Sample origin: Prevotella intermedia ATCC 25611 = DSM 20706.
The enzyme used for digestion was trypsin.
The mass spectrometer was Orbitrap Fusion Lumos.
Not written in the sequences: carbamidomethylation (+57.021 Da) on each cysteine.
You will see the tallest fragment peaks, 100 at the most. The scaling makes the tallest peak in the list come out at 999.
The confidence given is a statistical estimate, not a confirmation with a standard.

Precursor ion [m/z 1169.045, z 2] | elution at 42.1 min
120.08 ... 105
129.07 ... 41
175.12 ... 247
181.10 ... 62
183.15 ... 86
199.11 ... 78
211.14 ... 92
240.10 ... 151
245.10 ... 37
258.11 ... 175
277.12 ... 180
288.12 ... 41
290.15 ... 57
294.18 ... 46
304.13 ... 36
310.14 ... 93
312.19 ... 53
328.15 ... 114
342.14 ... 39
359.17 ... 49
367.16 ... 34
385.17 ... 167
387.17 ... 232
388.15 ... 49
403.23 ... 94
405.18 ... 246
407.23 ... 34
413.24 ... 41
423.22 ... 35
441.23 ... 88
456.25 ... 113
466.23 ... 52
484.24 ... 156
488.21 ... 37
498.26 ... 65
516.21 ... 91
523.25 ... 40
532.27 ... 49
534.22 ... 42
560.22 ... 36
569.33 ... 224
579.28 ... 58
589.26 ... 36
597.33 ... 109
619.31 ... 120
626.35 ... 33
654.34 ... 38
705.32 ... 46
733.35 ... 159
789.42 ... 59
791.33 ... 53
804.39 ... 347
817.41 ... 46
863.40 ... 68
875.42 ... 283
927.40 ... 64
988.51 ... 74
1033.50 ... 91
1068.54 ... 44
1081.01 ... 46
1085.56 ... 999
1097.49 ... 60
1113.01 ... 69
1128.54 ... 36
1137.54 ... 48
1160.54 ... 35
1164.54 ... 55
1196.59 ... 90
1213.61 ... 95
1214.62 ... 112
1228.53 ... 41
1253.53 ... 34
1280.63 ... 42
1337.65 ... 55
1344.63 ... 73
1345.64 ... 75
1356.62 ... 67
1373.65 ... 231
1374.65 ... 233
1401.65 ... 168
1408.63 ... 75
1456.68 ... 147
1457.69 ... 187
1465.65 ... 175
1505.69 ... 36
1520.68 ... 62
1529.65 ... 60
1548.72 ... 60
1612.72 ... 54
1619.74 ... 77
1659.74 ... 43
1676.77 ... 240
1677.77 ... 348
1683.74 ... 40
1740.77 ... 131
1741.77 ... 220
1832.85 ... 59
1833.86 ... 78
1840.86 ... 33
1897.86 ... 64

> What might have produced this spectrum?
LPTEGVGYM(ox)CQPLAANSEIDR
P(correct): 99%

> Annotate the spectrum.
- y1 +R, 175.12
- y2 +D, 290.15
- y3 +I, 403.23
- y4 +E, 532.27
- y5 +S, 619.31
- y6 +N, 733.35
- y7 +A, 804.39
- y8 +A, 875.42
- y9 +L, 988.51
- y10 +P, 1085.56
- y11 +Q, 1213.61
- y12 +C, 1373.65
- y13 +M(ox), 1520.68
- y14 +Y, 1683.74
- y15 +G, 1740.77
- b2 +LP, 211.14
- b3 +T, 312.19
- b4 +E, 441.23
- b5 +G, 498.26
- b6 +V, 597.33
- b7 +G, 654.34
- b8 +Y, 817.41
- y10-NH3, 1068.54
- y11-NH3, 1196.59
- y12-NH3, 1356.62
- y13-CH4SO, 1456.68
- y14-CH4SO, 1619.74
- y15-CH4SO, 1676.77
- y17-CH4SO, 1832.85
- b3-H2O, 294.18
- b4-H2O, 423.22
- a2, 183.15
- a4, 413.24
- a6, 569.33
- a7, 626.35
- a8, 789.42
- p-NH3++, 1160.54
- int(TEG), 288.12
- int(PTE-H2O), 310.14
- int(PTE), 328.15
- int(PTEG), 385.17
- int(PTEGV), 484.24
- y11 iso1, 1214.62
- y12 iso1, 1374.65
- y13-CH4SO iso1, 1457.69
- y15-CH4SO iso1, 1677.77
- y15 iso1, 1741.77
- y17-CH4SO iso1, 1833.86

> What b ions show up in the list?
b2, b3, b4, b5, b6, b7 and b8.

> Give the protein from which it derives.
Exo-alpha-sialidase (PIOMA14_I_1239, A0A0S3UJS5), residues 308 to 328; it is shared, with other genes numbering 9.

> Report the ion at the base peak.
The ion at m/z 1085.56 is y10, corresponding to the last 10 residues (PLAANSEIDR), charge 1+.

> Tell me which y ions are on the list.
y1, y2, y3, y4, y5, y6, y7, y8, y9, y10, y11, y12, y13, y14 and y15.